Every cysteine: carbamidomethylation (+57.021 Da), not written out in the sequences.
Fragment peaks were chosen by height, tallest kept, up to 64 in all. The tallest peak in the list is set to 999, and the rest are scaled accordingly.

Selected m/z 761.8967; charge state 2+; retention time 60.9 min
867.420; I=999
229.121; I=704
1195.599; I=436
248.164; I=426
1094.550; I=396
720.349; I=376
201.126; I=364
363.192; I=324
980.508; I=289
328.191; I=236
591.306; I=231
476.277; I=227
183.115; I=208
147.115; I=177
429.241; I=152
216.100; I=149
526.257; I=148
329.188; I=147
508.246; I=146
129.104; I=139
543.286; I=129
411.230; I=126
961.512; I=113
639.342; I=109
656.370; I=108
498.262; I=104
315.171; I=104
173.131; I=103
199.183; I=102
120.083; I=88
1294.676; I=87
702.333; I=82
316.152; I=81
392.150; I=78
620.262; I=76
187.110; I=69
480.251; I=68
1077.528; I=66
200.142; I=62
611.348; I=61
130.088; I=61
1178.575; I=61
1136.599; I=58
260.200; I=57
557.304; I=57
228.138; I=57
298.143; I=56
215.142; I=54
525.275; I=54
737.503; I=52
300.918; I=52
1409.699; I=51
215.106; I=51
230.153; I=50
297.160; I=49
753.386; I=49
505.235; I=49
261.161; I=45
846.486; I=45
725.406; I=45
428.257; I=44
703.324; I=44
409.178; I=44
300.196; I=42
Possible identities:
  LDVTNLFEDIDTK - almost certain, 99%
Modifications: none | Chemical formula: C67H107N15O25 | Calculated monoisotopic mass: 1521.7563 Da | Precursor mass error: +14.8 ppm | Intensity explained: 84% | Bonds covered: 12 of 12 | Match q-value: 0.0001 | From protein: Uncharacterized protein (RAK27_04780, A0AAW9JR22) | Residues: 188-200 | Protein's organism: Carnobacterium maltaromaticum
Fragment ions: 120.083 = imm F; 129.104 = y1-18; 130.088 = y1-17; 147.115 = y1; 187.110 = int DV-28; 200.142 = int NL-28; 201.126 = a2; 215.106 = int DV; 216.100 = int TN; 228.138 = int NL; 229.121 = b2; 230.153 = y2-18; 248.164 = y2; 261.161 = int LF; 297.160 = int VTN-18; 298.143 = int DVT-18; 300.196 = a3; 315.171 = int VTN; 316.152 = int DVT; 328.191 = b3; 329.188 = int TNL; 363.192 = y3; 392.150 = int FED; 411.230 = b4-18; 428.257 = int VTNL; 429.241 = b4; 476.277 = y4; 505.235 = int LFED; 525.275 = b5-18; 526.257 = b5-17; 543.286 = b5; 591.306 = y5; 639.342 = b6-17; 656.370 = b6; 702.333 = y6-18; 703.324 = y6-17; 720.349 = y6; 753.386 = precursor-17^2; 867.420 = y7; 980.508 = y8; 1077.528 = y9-17; 1094.550 = y9; 1178.575 = y10-17; 1195.599 = y10; 1294.676 = y11; 1409.699 = y12

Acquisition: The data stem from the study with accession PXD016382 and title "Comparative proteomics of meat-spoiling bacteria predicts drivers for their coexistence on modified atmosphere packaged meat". Proteins were proteolysed with trypsin. Spectra from Q Exactive HF-X, fragmentation method HCD.